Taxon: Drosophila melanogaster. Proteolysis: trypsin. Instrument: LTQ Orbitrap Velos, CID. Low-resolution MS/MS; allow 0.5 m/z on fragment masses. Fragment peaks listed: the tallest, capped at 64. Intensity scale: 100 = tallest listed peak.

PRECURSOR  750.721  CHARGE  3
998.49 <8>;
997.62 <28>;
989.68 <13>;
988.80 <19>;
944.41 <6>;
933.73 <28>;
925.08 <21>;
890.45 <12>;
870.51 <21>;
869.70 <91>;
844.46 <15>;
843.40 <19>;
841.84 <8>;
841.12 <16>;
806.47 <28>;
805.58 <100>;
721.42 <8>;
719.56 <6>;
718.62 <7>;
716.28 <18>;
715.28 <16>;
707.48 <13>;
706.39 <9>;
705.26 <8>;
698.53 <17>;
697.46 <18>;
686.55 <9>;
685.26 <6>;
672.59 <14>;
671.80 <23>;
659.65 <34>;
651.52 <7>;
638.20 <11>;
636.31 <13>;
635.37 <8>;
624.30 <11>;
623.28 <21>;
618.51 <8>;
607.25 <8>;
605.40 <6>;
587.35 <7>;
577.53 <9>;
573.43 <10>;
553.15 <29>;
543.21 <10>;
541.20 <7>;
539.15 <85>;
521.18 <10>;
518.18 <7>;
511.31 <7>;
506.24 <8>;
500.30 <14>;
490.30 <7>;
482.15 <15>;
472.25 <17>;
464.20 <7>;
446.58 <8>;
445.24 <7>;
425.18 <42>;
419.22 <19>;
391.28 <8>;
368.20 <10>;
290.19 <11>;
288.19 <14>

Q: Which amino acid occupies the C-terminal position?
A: K (lysine).

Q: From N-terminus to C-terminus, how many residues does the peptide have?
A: Its length is 23 residues.

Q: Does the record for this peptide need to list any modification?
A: No, none to report.

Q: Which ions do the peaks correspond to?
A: 843.40 is y9 | 543.21 is y11(2+) +NK | 636.31 is y13(2+) +GE | 671.80 is y14(2+) +A | 805.58 is y17(2+) +PAV | 841.12 is y18(2+) +A | 869.70 is y19(2+) +G | 933.73 is y20(2+) +Q | 997.62 is y21(2+) +Q | 368.20 is b3-NH3 | 553.15 is b5-NH3 | 623.28 is b6-H2O | 890.45 is b9-H2O | 659.65 is y7 or y21-H2O(3+) | 721.42 is y15(2+) or b7-NH3 | 624.30 is b6-H2O isotope

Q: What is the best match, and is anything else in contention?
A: QQQQGAPAVAGENKPSGTSGLPK 99%